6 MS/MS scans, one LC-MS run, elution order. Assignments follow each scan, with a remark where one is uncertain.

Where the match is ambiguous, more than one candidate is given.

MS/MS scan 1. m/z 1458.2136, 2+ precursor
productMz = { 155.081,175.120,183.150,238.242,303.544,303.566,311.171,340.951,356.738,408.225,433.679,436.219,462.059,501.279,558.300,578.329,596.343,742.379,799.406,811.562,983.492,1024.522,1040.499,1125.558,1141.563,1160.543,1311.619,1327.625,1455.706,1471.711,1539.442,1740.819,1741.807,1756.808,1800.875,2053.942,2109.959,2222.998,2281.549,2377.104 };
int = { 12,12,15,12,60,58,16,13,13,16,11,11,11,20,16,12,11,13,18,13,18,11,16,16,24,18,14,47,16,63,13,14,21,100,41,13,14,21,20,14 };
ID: no reliable match

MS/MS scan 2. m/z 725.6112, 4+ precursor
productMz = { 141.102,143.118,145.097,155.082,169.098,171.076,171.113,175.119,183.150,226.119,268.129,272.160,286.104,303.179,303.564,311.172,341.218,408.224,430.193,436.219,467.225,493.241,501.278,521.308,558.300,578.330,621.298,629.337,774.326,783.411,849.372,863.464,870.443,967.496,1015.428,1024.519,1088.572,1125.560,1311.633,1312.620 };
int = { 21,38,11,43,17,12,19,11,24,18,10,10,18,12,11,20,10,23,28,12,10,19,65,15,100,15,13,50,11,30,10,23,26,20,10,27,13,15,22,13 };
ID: GLTGPIGPP[Oxidation]GP[Oxidation]AGAP[Oxidation]GDKGETGPSGPAGPTGAR
Certainty: 25%
Other contenders: GLTGPIGP[Oxidation]P[Oxidation]GPAGAP[Oxidation]GDKGETGPSGPAGPTGAR (confidence 10%)
Peak assignments (top candidate):
  175.119 y1+
  303.179 y3+
  501.278 y5+
  558.300 y6+
  629.337 y7+
  783.411 y9+
  870.443 y10+
  967.496 y11+
  1024.519 y12+
  1125.560 y13+
  1311.633 y15+
  171.113 b2+
  272.160 b3+
  863.464 b10+
  311.172 b4-H2O+
  408.224 b5-H2O+
  521.308 b6-H2O+
  578.330 b7-H2O+
  143.118 a2+
  141.102 internal-PA-CO
  155.082 internal-GP
  169.098 internal-PA
  171.076 internal-P[Oxidation]G
  226.119 internal-GPA
  268.129 internal-GPP[Oxidation]
  286.104 internal-P[Oxidation]GD
  430.193 internal-DKGE
  467.225 internal-PSGPAG

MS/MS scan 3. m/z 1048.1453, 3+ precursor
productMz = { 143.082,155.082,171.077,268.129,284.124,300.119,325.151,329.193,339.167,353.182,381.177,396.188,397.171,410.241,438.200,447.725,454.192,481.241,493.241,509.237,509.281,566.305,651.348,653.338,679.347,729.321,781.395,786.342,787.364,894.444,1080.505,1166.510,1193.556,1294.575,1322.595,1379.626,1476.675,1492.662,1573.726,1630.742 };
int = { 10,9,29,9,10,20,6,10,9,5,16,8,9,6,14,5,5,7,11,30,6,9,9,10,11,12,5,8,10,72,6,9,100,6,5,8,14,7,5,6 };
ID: EIQEAEQAIEELESMC[Carbamidomethyl]KTFPESC[Carbamidomethyl]AKGK
Certainty: 25%
Other contenders: none
Peak assignments:
  1630.742 y14+
  381.177 y7-H2O++
  353.182 b3-H2O+

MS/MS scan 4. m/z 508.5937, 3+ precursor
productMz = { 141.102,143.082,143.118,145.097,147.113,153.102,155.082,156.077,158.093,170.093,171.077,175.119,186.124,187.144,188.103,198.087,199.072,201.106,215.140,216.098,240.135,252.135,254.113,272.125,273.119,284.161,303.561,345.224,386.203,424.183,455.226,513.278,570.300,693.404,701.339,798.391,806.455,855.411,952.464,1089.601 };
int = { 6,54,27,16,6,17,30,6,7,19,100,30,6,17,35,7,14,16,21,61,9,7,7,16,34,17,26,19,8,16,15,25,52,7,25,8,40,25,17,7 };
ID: [Carbamidomethyl]-SAGISVPGPMGPSGPR
Certainty: 70%
Other contenders: none
Peak assignments:
  175.119 y1+
  513.278 y5+
  570.300 y6+
  701.339 y7+
  798.391 y8+
  855.411 y9+
  952.464 y10+
  216.098 b2+
  273.119 b3+
  386.203 b4+
  158.093 y1-NH3+
  198.087 b2-H2O+
  455.226 b5-H2O+
  188.103 a2+
  252.135 internal-PGP
  284.161 internal-SVP

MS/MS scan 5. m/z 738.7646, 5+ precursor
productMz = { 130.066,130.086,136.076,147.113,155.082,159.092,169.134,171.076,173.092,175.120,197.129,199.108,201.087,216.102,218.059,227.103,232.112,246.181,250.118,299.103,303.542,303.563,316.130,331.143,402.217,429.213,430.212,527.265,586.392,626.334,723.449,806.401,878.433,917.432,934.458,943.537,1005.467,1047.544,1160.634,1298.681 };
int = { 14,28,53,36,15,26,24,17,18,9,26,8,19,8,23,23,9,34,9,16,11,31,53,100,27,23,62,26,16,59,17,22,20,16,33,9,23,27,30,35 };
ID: C[Carbamidomethyl]GLVPVLAENYETRPGSAC[Carbamidomethyl]VDTPEEGYHAVAVVK selected as M+2
Certainty: 85%
Other contenders: none
Intensity explained: 62%
Taxon: Equus caballus
Peak assignments:
  147.113 y1+
  246.181 y2+
  586.392 y6+
  723.449 y7+
  943.537 y9+
  1298.681 y12+
  218.059 b2+
  331.143 b3+
  430.212 b4+
  527.265 b5+
  626.334 b6+
  130.086 y1-NH3+
  402.217 a4+
  155.082 internal-PG
  169.134 internal-VP-CO
  173.092 internal-AE-CO
  197.129 internal-VP
  199.108 internal-TP
  201.087 internal-AE
  227.103 internal-PE
  136.076 Y immonium

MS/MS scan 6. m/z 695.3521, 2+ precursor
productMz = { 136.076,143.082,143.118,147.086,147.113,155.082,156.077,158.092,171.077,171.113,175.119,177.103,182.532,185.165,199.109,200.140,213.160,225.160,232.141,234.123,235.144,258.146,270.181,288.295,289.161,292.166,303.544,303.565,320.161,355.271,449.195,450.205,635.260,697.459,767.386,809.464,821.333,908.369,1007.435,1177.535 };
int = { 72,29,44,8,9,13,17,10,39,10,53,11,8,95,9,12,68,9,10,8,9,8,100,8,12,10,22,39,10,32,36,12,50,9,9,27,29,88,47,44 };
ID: LVGLVSWGEGC[Carbamidomethyl]GR
Certainty: 99%
Other contenders: none
Precursor error: +1.9 ppm
Intensity explained: 60%
Taxon: Equus caballus
Peak assignments:
  175.119 y1+
  232.141 y2+
  449.195 y4+
  635.260 y6+
  821.333 y7+
  908.369 y8+
  1007.435 y9+
  1177.535 y11+
  213.160 b2+
  270.181 b3+
  158.092 y1-NH3+
  185.165 a2+
  143.118 internal-GL-CO
  171.113 internal-GL

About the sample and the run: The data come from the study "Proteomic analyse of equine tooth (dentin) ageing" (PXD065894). Sample from Equus caballus. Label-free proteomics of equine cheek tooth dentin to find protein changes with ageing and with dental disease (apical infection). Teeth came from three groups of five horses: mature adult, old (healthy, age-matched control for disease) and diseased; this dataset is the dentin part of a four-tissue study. Dentin powder decalcified with EDTA, then guanidine hydrochloride extraction, dialysis, trypsin digestion, C18 ZipTip desalting; nano-LC C18 90 min gradient, Q Exactive HF DDA top16 HCD, label-free quantification. Experimental condition: material: dentin. Peptides were produced with trypsin as the protease. Analysis was carried out on Q Exactive HF.